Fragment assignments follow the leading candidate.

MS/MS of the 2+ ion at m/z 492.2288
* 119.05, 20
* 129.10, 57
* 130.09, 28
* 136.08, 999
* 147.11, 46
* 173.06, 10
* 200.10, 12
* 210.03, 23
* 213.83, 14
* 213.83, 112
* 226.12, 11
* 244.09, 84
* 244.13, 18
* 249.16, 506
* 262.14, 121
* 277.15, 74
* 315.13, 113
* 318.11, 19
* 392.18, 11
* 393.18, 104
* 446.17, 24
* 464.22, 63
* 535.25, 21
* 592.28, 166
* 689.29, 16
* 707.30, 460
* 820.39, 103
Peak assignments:
| m/z | ion |
|---|---|
| 129.10 | y1-H2O |
| 130.09 | y1-NH3 |
| 136.08 | imm. Y |
| 147.11 | y1 |
| 173.06 | internal DG |
| 200.10 | internal GAA |
| 244.09 | internal DGA |
| 244.13 | y2-H2O |
| 249.16 | a2 |
| 262.14 | y2 |
| 277.15 | b2 |
| 315.13 | internal DGAA |
| 318.11 | internal AMD |
| 392.18 | b3 |
| 393.18 | y3 |
| 464.22 | y4 |
| 535.25 | y5 |
| 592.28 | y6 |
| 689.29 | y7-H2O |
| 707.30 | y7 |
| 820.39 | y8 |
Possible identities: {"YLDGAAMDK": "99%"}
Formula: C42H66N10O15S; Theoretical neutral mass: 982.4430 Da; Error: +0.1 ppm; Matched intensity: 94%; Bond coverage: 8 of 8; Source protein: Allophycocyanin beta chain (apcB, Q01952); Residues: 18-26; Species: Synechocystis sp.; Order not shown by the fragments: none

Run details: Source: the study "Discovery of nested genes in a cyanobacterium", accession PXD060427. Sample organism: Synechocystis sp. PCC 6803. Sample details: strain: PCC 6803 wild type; material: cells; genotype: wild type carrying rhamnose-inducible FLAG-tagged protein plasmid; medium: CD medium, high-density cultivation; time: 24 h after rhamnose induction; extract: anti-FLAG co-immunoprecipitation eluate. Protease: trypsin. Instrument = Q Exactive HF. The software merged each recognised isotope cluster into one peak at charge 1.